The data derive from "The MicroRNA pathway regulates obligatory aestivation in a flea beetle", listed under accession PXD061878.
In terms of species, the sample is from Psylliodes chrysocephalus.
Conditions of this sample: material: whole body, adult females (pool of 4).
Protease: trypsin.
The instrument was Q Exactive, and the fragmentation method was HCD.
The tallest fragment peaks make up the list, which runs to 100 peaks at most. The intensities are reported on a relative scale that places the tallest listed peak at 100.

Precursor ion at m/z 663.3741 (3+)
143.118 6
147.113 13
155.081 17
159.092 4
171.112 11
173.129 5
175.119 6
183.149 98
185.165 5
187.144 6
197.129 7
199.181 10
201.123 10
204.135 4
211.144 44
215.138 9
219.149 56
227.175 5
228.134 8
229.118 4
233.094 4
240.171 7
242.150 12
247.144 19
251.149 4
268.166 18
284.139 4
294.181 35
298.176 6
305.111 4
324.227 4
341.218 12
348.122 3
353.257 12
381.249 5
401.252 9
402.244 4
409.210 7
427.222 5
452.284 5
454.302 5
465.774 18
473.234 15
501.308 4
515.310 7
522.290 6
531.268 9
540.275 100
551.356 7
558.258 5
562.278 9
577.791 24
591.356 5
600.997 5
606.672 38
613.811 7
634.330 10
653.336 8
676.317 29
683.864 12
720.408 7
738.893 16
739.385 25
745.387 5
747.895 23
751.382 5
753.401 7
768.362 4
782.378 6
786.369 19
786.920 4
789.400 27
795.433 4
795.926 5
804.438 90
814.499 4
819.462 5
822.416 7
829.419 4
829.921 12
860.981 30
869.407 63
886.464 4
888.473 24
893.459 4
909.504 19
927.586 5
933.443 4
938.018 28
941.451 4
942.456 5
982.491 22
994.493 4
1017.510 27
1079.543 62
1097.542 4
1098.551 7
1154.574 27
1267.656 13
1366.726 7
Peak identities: a2 = 143.118; b2 = 171.112; y1 = 175.119; a3 = 240.171; b3 = 268.166; internal-PIL = 324.227; internal-LQV = 341.218; a4 = 353.257; b4 = 381.249; y3 = 402.244; internal-PILQ = 452.284; internal-ILQV = 454.302; internal-PILQV = 551.356; y4 = 562.278; y9++ = 577.791; b11-H2O++ = 591.356; y15+++ = 606.672; y10++ = 634.330; y5 = 676.317; y11++ = 683.864; y12-H2O++ = 738.893; y12-NH3++ = 739.385; y12++ = 747.895; y6 = 789.400; y13-H2O++ = 795.433; y13-NH3++ = 795.926; y13++ = 804.438; y14++ = 860.981; y7 = 888.473; y15++ = 909.504; y16++ = 938.018; y8 = 1017.510; y9 = 1154.574; y10 = 1267.656; y11 = 1366.726
Leading candidate: LGPILQVLHEVLNC[Carbamidomethyl]NIR [99%]
Calculated mass: 1987.1037 Da
Mass error: -1.6 ppm
Intensity explained: 40%
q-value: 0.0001
Order not shown by the fragments: N15-I16
Apparently also in the isolation window: VFPLSEMLDFK, 2+, precursor 663.35. Ions: y1 = 147.113; b2 = 247.144; y2 = 294.181; y3 = 409.210; y4 = 522.290; y5 = 653.336; y6 = 782.378; y7 = 869.407; y8 = 982.491; y9 = 1079.543